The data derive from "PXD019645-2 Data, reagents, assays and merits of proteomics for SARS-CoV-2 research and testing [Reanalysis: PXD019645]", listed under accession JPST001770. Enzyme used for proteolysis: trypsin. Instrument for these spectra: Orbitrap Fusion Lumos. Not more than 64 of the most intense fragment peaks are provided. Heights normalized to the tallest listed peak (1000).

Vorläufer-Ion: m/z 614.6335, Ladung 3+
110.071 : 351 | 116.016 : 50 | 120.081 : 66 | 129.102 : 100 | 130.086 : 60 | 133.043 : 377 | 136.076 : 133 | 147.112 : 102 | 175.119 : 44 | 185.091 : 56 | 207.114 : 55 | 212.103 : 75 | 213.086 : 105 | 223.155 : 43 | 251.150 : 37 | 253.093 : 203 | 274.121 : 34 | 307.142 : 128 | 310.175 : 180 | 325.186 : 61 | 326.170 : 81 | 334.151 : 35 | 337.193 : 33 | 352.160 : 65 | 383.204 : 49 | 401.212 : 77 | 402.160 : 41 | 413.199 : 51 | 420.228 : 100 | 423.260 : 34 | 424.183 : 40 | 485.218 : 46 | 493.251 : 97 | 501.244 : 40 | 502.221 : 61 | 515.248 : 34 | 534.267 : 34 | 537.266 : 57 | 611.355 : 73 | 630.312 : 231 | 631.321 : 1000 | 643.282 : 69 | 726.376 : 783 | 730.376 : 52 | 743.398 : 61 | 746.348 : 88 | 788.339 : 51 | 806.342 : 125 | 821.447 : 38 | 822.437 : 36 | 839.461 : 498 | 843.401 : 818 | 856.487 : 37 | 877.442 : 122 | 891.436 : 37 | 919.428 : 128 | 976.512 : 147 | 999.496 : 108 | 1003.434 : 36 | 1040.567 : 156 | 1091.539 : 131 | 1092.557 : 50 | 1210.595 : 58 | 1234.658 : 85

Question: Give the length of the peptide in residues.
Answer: Residues: 16.

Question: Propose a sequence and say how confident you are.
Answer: KGQSPLDLC[Carbamidomethyl]PDPNLC[Carbamidomethyl]K
Chance of being right: 99%

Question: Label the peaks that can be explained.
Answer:
y(5)+ 631.321
y(7)+ 843.401
b(7)+ 726.376
b(8)+ 839.461
immonium C(cam) 133.043
y(2)+ 307.142
b(9)+ 999.496
internal-PD 213.086
y(1)+ 147.112
y(1)-H2O+ 129.102
y(3)+ 420.228
y(6)+ 746.348
internal-PLD 326.170
b(4)+ 401.212
internal-PN 212.103
b(6)+ 611.355
internal-PNL 325.186
y(8)++ 502.221
y(1)-NH3+ 130.086
internal-PDPNL 537.266
internal-SP 185.091
y(7)-H2O++ 413.199
b(4)-H2O+ 383.204
internal-PNLC[Carbamidomethyl] 485.218
internal-PDPN 424.183
b(8)-H2O+ 821.447
y(8)+ 1003.434
b(8)-NH3+ 822.437
y(4)+ 534.267
internal-LC[Carbamidomethyl] 274.121

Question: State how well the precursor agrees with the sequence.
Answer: Calc. m/z 614.6343, error -1.3 ppm.